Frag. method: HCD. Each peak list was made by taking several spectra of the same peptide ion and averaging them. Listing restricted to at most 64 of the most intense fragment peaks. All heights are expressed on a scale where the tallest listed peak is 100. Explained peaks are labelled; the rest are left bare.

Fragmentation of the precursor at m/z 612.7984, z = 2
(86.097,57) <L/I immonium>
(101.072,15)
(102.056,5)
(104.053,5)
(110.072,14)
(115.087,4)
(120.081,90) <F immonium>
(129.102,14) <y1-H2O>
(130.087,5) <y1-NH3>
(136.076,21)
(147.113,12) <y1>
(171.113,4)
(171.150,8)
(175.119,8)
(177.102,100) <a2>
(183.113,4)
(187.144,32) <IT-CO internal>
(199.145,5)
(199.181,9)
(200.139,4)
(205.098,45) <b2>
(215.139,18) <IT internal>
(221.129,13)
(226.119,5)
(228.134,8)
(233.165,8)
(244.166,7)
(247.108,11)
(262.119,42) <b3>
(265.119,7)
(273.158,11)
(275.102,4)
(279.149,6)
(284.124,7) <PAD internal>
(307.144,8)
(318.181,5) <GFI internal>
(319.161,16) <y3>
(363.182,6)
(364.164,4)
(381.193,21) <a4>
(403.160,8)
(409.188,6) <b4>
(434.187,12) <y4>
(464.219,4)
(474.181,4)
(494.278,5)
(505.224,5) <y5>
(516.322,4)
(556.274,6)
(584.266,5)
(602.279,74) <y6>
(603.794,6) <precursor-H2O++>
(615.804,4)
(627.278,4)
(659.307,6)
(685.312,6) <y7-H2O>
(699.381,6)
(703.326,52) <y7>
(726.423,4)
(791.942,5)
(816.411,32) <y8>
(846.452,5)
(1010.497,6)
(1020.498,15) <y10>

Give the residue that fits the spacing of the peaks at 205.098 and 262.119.
The gap comes to 57.021. The residue that fits is glycine (G), residue mass 57.021.

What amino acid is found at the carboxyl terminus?
Lysine, K.

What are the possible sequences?
#1 GFGFITPADGS[Formyl]K (99%)

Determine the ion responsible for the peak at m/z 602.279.
Ion: y6. m/z: 602.279. Corresponds to the last 6 residues (PADGSK), charge 1+.

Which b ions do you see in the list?
b2, b3 and b4.

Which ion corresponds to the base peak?
You are looking at a2 at m/z 177.102, which corresponds to the first 2 residues (GF), charge 1+, minus CO.

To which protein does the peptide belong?
Cold shock-like protein CspC (cspC, P0A9Y6), residues 16 to 27.